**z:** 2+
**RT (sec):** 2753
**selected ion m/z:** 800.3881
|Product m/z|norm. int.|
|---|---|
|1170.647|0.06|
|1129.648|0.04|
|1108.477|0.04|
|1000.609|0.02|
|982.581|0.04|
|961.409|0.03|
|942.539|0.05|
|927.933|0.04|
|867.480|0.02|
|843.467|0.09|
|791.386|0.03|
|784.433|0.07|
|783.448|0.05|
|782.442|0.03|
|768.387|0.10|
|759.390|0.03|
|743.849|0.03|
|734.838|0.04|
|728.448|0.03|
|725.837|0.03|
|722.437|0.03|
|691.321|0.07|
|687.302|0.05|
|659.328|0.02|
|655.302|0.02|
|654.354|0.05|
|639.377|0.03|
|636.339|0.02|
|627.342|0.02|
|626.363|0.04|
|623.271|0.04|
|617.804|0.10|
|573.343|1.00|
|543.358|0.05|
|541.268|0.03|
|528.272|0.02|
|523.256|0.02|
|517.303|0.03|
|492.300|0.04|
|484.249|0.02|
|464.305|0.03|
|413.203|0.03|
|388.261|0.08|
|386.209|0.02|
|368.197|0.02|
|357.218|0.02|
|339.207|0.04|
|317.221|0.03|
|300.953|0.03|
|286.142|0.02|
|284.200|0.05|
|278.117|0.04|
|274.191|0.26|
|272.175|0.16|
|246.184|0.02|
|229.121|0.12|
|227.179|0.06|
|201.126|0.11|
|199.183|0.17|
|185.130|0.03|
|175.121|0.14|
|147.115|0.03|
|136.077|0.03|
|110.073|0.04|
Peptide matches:
1) LIGAHFVEN(+0.98)HDM(+15.99)SL - 90%
Modified residues: deamidation on N9 and oxidation on M12
Explained intensity: 27%
Bond coverage: 10 of 13
Protein match: Phosphatase PAP2 family protein (C122C_0762, A0A9Q3SYH9)
Protein positions: 320-333
Taxon: Leuconostoc gasicomitatum
What each peak is: y8 (961.409), y9 +F (1108.477), y10²⁺ +H (623.271), y12²⁺ +GA (687.302), y13²⁺ +I (743.849), b2 +LI (227.179), b3 +G (284.200), b5 +AH (492.300), b6 +F (639.377), b8 +VE (867.480), b11²⁺ +N(+0.98)HD (617.804), b12²⁺ +M(+15.99) (691.321), b13²⁺ +S (734.838), y2-H2O (201.126), y12-CH4SO²⁺ (655.302), b13-H2O²⁺ (725.837), a2 (199.183), a5 (464.305), prec-CH4SO²⁺ (768.387), prec-H2O²⁺ (791.386), imm. H (110.073)

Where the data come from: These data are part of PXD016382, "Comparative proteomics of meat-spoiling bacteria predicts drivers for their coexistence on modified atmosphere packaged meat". The proteins had been digested by trypsin. Fragment spectra were generated by HCD and measured on Q Exactive HF-X.